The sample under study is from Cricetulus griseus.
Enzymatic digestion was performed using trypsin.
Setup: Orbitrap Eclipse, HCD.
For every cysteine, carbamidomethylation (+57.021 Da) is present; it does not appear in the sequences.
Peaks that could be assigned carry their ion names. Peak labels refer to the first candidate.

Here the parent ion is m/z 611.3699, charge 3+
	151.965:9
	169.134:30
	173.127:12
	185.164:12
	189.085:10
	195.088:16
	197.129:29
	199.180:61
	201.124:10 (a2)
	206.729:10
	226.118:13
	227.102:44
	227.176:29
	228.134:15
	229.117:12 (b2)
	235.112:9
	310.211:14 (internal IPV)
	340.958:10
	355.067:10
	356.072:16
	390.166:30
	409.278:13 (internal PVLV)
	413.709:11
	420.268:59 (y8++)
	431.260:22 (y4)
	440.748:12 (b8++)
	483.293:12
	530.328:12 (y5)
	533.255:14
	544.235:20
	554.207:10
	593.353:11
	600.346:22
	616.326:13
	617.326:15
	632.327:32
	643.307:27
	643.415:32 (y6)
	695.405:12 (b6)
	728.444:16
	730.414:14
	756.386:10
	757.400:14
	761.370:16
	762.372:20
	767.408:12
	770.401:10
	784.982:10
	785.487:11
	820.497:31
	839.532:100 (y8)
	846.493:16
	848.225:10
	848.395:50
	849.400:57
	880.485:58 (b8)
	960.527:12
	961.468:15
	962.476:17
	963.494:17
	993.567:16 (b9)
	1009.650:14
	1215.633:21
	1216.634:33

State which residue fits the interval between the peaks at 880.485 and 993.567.
Gap 113.082: leucine or isoleucine (L/I), residue mass 113.084.

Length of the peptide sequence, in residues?
The peptide is 17 residues long.

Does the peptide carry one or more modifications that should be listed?
The answer is no.

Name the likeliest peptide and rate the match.
LDKPQLQGIPVLVLGNK, probability 99%

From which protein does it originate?
ADP-ribosylation factor-like protein 8B (I79_004655, G3H346), residues 152 to 168 (other genes whose proteins hold it: 3).

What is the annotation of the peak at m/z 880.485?
Ion: b8. m/z: 880.485. Corresponds to the first 8 residues (LDKPQLQG), charge 1+.

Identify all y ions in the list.
y4, y5, y6 and y8.